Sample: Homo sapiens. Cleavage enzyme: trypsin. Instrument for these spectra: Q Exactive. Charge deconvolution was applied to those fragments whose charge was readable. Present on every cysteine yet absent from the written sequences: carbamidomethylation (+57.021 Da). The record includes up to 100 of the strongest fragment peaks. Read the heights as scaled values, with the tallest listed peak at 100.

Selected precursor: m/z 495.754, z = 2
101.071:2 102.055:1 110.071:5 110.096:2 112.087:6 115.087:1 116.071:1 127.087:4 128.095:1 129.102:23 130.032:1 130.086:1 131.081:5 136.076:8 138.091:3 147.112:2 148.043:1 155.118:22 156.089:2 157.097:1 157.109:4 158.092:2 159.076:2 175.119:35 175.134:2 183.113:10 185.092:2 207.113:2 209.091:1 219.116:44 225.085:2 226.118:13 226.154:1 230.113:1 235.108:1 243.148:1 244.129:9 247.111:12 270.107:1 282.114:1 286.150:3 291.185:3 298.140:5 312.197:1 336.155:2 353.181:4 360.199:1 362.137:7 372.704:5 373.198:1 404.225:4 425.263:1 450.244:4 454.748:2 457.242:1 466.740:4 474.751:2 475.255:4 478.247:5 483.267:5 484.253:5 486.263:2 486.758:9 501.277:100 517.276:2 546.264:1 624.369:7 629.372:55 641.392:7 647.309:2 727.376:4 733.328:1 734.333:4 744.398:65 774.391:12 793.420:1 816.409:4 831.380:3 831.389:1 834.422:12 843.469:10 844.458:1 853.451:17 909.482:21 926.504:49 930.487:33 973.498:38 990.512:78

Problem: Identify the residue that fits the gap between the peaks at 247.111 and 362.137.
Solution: It works out to 115.026, which fits aspartate (D) (residue mass 115.027).

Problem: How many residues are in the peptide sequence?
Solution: It contains 8 residues.

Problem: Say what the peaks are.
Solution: immonium Q 101.071 | immonium R-NH3 112.087 | y1-H2O 157.109 | y1-NH3 158.092 | y1 175.119 | b2-CH4SO 183.113 | a2 219.116 | internal KP 226.154 | internal TQ 230.113 | internal DK 244.129 | b2 247.111 | y2-NH3 286.150 | b3-CH4SO 298.140 | b6-NH3^2+ 336.155 | b3 362.137 | y6^2+ 372.704 | y3 404.225 | y4-H2O 483.267 | y4-NH3 484.253 | y4 501.277 | y5 629.372 | y6-NH3 727.376 | y6 744.398 | y7 843.469

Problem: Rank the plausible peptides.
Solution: M[Oxidation]VDKPTQR, probability 99%